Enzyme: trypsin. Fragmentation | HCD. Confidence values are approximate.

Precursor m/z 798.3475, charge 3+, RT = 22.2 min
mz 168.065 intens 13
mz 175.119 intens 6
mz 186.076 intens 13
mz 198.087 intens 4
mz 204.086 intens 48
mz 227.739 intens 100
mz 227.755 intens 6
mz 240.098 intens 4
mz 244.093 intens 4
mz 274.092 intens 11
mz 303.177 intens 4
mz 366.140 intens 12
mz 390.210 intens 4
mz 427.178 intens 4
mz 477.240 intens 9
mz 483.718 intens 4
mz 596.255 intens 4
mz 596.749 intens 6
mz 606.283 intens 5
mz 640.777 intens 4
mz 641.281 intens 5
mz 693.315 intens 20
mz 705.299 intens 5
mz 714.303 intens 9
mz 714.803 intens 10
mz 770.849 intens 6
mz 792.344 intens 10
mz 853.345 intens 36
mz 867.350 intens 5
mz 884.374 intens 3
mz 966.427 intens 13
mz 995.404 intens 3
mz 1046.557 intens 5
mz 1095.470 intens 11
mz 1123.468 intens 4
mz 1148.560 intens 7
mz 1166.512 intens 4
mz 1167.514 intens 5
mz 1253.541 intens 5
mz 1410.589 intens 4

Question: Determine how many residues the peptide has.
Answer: 21 amino acid residues.

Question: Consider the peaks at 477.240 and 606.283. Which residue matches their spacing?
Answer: The gap equals 129.043 and corresponds to glutamate (E), which has a residue mass of 129.043.

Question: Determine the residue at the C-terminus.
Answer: Arginine, symbol R.

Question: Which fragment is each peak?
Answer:
| m/z | ion |
|---|---|
| 175.119 | y1 |
| 303.177 | y2 |
| 390.210 | y3 |
| 477.240 | y4 |
| 606.283 | y5 |
| 693.315 | y6 |
| 853.345 | y7 |
| 427.178 | y7(2+) |
| 966.427 | y8 |
| 483.718 | y8(2+) |
| 1095.470 | y9 |
| 1166.512 | y10 |
| 1253.541 | y11 |
| 244.093 | b2 |
| 884.374 | b8 |
| 714.303 | b13(2+) |
| 770.849 | b14(2+) |
| 867.350 | b8-17 |
| 995.404 | b9-17 |
| 1123.468 | b10-17 |
| 640.777 | b12-18(2+) |
| 705.299 | b13-18(2+) |
| 792.344 | p-18(3+) |
| 641.281 | b12-18(2+)+i |
| 714.803 | b13(2+)+i |
| 1167.514 | y10+i |

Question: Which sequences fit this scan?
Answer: QDSSLHTDQQSAEIC(cam)SESSQR
Match probability: 0.99

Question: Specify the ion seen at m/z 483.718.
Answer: Peak m/z 483.718 -> y8(2+): the last 8 residues (ICSESSQR), charge 2+.